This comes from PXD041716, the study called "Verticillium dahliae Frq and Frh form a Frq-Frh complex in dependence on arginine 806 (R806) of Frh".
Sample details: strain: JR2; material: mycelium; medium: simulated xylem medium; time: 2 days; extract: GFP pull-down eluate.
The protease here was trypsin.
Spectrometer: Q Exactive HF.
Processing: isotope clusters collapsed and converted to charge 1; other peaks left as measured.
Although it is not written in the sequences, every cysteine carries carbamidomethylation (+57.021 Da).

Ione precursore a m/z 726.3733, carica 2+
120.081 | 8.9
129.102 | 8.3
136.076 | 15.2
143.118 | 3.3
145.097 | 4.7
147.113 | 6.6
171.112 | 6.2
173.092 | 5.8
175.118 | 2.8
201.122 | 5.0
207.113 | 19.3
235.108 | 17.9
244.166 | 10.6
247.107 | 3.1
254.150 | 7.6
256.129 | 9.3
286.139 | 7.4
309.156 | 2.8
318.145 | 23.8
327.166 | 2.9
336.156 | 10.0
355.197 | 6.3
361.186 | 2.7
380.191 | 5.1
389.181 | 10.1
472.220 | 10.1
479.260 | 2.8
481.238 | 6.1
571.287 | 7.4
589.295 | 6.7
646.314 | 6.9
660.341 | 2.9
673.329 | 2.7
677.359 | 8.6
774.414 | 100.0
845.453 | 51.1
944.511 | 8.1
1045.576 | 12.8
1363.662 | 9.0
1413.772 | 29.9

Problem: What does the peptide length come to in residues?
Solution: 14 residues long.

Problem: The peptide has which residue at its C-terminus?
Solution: Lysine (K).

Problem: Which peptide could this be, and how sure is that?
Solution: AYTATVAPPNATFK
Chance of being right: 90%

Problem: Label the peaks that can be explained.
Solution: F immonium 120.081, y1-H2O 129.102, Y immonium 136.076, VA-CO internal 143.118, TA-CO internal 145.097, y1 147.113, VA internal 171.112, TA internal 173.092, TV internal 201.122, a2 207.113, b2 235.108, PPN internal 309.156, b3-H2O 318.145, b3 336.156, APPN internal 380.191, b4-H2O 389.181, PPNAT internal 481.238, b6-H2O 589.295, b7-H2O 660.341, y6 677.359, y7 774.414, y8 845.453, y9 944.511, y10 1045.576